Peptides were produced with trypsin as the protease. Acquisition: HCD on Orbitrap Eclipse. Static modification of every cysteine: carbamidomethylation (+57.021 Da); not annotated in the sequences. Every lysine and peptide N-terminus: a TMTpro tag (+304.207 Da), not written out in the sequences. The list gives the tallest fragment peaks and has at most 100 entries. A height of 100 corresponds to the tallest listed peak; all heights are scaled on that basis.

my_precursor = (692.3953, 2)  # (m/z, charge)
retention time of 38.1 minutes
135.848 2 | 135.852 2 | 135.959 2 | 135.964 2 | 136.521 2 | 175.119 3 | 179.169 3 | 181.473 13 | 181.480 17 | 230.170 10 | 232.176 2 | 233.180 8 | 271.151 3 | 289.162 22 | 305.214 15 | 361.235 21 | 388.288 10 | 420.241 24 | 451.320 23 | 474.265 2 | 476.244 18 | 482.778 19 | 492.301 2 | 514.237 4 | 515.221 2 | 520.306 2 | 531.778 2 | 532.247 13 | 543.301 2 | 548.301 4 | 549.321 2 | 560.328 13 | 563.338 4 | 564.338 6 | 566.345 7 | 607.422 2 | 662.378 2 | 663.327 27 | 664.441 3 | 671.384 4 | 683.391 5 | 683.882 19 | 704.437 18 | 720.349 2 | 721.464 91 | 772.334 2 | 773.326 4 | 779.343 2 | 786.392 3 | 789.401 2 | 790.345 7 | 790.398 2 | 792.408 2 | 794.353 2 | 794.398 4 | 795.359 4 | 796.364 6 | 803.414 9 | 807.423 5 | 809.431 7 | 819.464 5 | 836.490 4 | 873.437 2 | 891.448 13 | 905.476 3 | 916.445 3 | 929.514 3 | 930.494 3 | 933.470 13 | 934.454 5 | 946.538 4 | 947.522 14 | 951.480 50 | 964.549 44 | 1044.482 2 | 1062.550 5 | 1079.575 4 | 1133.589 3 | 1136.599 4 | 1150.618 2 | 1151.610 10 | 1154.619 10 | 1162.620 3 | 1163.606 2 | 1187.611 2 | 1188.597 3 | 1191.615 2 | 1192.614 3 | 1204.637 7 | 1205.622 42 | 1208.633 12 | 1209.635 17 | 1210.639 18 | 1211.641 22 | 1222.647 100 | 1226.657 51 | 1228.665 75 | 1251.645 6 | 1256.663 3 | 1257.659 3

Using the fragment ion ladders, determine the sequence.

Precursor neutral mass is 1382.776 Da (m/z 692.3953, charge state 2+).

y-ion ladder, read starting at the C-terminus, from H2O plus a proton (19.018):
y1 451.320: +432.302 = K(+304.21)
y2 607.422: +156.102 = R
y3 664.441: +57.019 = G
y4 721.464: +57.023 = G
y5 836.490: +115.026 = D
y6 964.549: +128.059 = Q
Delta mass, final y ion to intact peptide (MH+): 419.23 = D with the terminal +304.21

With a proton (1.007) as the starting point, the b ladder from the N-terminus reads:
b1 420.241: +419.234 = D with the terminal +304.21
b2 548.301: +128.060 = Q
b3 663.327: +115.026 = D
b4 720.349: +57.022 = G
b6 933.470: +213.121 = a mass that would fit G + R, or N + V
Remainder from the last b ion to MH+ minus water: 432.30 = K(+304.21)

The matched sequence, DQDGGRK, has a theoretical mass of 1382.776 Da.

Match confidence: 99%
Peak labels:
mz,ion
271.151,int GGR
305.214,whole tag
361.235,y4^2+
420.241,b1
451.320,y1
474.265,y6-NH3^2+
482.778,y6^2+
520.306,a2
548.301,b2
607.422,y2
663.327,b3
664.441,y3
683.391,precursor-H2O^2+
683.882,precursor-NH3^2+
704.437,y4-NH3
720.349,b4
721.464,y4
819.464,y5-NH3
836.490,y5
905.476,a6
916.445,b6-NH3
933.470,b6
946.538,y6-H2O
947.522,y6-NH3
964.549,y6